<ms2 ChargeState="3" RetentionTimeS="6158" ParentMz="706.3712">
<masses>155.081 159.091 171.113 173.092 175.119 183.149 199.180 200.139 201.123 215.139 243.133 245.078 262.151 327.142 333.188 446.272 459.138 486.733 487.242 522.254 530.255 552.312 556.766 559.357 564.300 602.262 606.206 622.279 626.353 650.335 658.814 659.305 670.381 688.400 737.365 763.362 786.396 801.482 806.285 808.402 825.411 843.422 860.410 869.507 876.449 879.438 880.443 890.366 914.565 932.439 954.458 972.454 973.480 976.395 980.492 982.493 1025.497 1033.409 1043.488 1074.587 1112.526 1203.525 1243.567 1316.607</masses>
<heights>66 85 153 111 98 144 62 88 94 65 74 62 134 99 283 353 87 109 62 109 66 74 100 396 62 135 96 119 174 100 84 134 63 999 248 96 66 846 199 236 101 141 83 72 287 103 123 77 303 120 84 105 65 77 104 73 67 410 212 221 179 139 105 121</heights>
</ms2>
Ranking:
#1 EAIKGAGTDEAC[+57.0215]LIEILASR	90%
PTMs: carbamidomethylation on C12 | Monoisotopic mass: 2116.0834 Da | Error: +3.9 ppm | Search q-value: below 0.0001 | Protein: Annexin (Anxa11, G3HHA9) | Species: Cricetulus griseus | Residues the ladder does not order: E1-D9
Explained peaks:
- 688.400: y6
- 801.482: y7
- 559.357: y5
- 446.272: y4
- 914.565: y8
- 333.188: y3
- 737.365: y13-17^2
- 1074.587: y9
- 1043.488: b11
- 843.422: b9
- 1203.525: b12
- 602.262: b12^2
- 262.151: y2
- 1316.607: b13
- 173.092: a2
- 486.733: b10^2
- 522.254: b11^2
- 972.454: b10
- 825.411: b9-18
- 175.119: y1
- 954.458: b10-18
- 658.814: b13^2
- 552.312: b6-18
- 243.133: int. IE
- 1025.497: b11-18
- 215.139: int. IE-28
- 670.381: y6-18
- 245.078: int. DE

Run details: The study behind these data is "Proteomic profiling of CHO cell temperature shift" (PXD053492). Source organism: Cricetulus griseus. Recorded for this sample: strain: CHO-K1 (monoclonal antibody producing); material: cells; medium: SFM-II; treatment: 37 °C (no shift). Protein digestion was performed with trypsin. Which instrument and fragmentation? Orbitrap Eclipse and HCD.